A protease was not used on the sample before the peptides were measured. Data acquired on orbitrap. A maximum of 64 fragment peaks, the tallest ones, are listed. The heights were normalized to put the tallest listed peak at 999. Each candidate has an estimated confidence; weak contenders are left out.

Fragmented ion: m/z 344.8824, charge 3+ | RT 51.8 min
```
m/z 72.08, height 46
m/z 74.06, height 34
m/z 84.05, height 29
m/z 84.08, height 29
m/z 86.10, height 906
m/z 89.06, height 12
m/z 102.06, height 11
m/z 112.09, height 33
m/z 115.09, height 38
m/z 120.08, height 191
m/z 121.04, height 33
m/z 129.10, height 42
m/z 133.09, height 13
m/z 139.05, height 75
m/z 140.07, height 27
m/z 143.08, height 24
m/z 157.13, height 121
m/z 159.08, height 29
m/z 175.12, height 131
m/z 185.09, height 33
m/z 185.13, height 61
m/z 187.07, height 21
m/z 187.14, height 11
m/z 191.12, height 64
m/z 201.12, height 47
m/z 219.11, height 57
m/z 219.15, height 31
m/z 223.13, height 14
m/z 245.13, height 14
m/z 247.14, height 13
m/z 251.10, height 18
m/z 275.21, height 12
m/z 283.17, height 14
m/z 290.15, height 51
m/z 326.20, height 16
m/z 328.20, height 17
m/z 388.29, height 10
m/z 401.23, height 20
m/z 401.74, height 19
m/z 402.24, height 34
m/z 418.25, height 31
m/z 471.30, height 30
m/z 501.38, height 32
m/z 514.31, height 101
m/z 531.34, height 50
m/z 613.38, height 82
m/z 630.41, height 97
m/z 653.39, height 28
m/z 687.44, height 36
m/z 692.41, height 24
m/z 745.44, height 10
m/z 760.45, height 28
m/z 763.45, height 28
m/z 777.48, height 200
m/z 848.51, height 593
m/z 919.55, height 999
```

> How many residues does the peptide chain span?
The peptide has 9 residues.

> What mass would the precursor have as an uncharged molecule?
From (m/z − 1.00728) × 3 we get 1031.625 Da.

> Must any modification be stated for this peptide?
No, none.

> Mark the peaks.
m/z 919.55: y_8
m/z 86.10: imm. L/I
m/z 848.51: y_7
m/z 777.48: y_6
m/z 120.08: imm. F
m/z 175.12: y_1
m/z 157.13: a_2
m/z 514.31: y_4-NH3
m/z 630.41: y_5
m/z 613.38: y_5-NH3
m/z 191.12: internal AF-CO
m/z 185.13: b_2
m/z 219.11: internal AF
m/z 290.15: internal AAF
m/z 531.34: y_4
m/z 201.12: internal IS
m/z 72.08: imm. V
m/z 115.09: internal AA-CO
m/z 112.09: imm. R-NH3
m/z 418.25: y_3
m/z 219.15: internal FV-CO
m/z 760.45: y_6-NH3
m/z 143.08: internal AA
m/z 401.23: y_3-NH3
m/z 247.14: internal FV

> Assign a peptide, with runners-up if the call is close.
IAAFVISRR
Chance of being right: 99%